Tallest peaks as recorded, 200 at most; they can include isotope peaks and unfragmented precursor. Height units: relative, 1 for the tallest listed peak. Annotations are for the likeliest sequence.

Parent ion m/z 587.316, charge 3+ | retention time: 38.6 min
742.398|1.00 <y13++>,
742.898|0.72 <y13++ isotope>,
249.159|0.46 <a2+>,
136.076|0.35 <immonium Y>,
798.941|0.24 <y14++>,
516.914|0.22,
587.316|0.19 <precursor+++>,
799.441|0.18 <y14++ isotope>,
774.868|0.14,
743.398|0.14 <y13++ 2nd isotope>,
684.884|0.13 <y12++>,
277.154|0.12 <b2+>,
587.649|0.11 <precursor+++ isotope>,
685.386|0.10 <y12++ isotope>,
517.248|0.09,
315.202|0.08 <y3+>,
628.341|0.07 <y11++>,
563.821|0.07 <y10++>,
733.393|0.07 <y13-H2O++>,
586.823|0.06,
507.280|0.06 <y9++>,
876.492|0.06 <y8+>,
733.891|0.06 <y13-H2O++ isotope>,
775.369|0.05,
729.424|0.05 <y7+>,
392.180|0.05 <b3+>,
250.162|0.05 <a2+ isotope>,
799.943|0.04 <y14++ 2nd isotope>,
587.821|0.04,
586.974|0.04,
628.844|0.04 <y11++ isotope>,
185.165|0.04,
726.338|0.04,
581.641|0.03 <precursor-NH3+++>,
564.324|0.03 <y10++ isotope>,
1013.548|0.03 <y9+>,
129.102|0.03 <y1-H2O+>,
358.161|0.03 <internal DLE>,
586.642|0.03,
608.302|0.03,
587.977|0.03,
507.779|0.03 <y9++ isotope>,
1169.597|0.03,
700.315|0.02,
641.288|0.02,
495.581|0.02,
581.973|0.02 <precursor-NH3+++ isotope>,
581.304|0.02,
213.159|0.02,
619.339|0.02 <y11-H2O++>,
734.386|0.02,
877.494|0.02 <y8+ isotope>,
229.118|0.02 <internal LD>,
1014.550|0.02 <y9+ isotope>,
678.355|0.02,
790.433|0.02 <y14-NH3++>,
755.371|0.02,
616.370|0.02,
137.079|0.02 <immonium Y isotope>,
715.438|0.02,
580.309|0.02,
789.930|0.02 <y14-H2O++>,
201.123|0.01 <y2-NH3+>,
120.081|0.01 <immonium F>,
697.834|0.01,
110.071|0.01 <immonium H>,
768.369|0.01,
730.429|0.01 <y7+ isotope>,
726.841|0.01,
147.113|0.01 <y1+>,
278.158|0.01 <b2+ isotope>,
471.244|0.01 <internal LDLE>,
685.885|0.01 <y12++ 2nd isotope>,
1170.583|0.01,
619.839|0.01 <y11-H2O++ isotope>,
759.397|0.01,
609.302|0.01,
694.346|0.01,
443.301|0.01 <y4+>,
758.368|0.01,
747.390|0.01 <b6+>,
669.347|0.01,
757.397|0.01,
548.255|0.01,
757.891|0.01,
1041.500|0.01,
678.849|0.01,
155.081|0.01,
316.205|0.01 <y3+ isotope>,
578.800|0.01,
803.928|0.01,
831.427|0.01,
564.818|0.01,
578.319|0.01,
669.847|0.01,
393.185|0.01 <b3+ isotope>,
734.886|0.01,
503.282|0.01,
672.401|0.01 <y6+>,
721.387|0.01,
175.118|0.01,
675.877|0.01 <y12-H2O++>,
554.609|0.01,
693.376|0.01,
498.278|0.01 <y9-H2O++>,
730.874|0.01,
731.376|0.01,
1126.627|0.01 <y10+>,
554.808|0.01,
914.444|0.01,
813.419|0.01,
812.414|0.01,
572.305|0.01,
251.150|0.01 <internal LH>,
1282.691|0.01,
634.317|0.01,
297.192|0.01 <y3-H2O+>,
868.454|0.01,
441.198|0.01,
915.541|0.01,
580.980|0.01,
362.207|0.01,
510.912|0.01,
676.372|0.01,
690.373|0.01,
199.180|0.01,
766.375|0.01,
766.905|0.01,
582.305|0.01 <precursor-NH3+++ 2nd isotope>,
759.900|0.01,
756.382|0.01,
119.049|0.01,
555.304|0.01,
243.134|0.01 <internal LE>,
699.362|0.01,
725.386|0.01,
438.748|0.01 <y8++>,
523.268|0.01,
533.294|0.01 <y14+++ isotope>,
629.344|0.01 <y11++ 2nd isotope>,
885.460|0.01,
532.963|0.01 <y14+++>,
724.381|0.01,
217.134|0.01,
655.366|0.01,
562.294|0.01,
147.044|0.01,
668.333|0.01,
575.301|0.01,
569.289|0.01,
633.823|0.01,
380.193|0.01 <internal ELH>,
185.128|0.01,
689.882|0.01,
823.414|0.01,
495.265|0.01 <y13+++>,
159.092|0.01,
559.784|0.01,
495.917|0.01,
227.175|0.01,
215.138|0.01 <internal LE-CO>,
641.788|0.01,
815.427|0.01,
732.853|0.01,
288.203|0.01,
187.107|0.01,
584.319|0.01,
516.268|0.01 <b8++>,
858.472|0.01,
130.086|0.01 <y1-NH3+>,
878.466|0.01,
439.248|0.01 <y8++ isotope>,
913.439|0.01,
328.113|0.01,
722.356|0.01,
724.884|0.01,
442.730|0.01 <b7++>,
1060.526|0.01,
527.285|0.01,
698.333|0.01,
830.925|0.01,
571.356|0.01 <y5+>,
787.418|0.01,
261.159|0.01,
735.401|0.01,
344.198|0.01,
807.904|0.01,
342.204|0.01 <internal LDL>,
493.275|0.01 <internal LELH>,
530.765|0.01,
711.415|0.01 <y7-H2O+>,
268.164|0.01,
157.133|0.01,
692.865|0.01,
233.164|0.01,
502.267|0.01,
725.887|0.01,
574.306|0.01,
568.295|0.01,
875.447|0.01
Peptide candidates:
  YLDLELHFGTQKPAK: 99%
Modifications: none
Elemental formula: C82H126N20O23
Monoisotopic mass: 1758.9305 Da
Share of listed intensity explained: 75%
Backbone bonds with an ion: 13 of 14
Measured neutral mass: 1758.926 Da

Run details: Conditions of this sample: run type: standard. Fragment ions were generated by HCD. The peptides are synthetic standards.